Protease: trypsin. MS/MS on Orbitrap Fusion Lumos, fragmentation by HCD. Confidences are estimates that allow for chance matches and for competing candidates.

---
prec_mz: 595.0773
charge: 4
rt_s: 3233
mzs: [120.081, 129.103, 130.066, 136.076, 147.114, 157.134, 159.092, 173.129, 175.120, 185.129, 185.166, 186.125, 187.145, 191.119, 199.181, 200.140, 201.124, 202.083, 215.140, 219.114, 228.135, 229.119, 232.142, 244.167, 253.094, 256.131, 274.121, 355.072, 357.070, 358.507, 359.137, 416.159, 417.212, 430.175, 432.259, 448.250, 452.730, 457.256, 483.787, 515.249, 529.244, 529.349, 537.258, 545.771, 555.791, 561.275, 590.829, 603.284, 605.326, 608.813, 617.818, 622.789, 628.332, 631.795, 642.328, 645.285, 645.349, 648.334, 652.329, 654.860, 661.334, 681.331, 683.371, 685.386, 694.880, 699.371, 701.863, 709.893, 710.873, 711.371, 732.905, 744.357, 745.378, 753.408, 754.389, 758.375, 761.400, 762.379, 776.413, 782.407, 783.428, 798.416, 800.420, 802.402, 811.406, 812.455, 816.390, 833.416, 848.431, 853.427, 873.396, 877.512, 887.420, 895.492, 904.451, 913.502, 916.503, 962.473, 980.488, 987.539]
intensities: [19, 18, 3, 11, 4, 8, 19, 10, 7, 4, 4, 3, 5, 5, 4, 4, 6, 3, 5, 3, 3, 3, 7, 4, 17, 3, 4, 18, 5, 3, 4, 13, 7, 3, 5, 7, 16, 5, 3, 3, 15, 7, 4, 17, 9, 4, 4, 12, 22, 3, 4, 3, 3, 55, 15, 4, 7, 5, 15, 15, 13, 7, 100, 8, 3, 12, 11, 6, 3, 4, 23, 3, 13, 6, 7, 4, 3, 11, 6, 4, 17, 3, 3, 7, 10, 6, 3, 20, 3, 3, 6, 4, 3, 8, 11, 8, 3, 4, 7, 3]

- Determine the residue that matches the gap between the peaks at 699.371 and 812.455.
  The spacing comes out at 113.084. That corresponds to leucine or isoleucine (L/I), residue mass 113.084.

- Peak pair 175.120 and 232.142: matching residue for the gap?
  Taking the difference yields 57.022, in agreement with glycine (G), residue mass 57.021.

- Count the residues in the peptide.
  Its length is 22 residues.

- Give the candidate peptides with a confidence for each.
  IAKEEGALTVGVVTRPFTFEGR
Conf.: 99%
Runners-up: n/a

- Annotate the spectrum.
  y1 = 175.120, y2 = 232.142, y7 = 853.427, y9 2+ = 555.791, y10 2+ = 605.326, y11 2+ = 654.860, y12 2+ = 683.371, y13 2+ = 732.905, y14 2+ = 783.428, b2 = 185.129, b6 = 628.332, b7 = 699.371, b8 = 812.455, b9 = 913.502, b9 2+ = 457.256, b9-H2O = 895.492, b9-H2O 2+ = 448.250, a2 = 157.134, parent-NH3 4+ = 590.829, immonium F = 120.081

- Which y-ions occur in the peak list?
  y1, y2, y7, y9, y10, y11, y12, y13 and y14.

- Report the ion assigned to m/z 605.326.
  m/z 605.326 is labelled y10 2+, which refers to the last 10 residues (VTRPFTFEGR), charge 2+.

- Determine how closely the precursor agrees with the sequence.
  The computed m/z is 595.0773; the error is therefore 0.0 ppm.

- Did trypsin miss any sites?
  Total missed: 1 (after K3).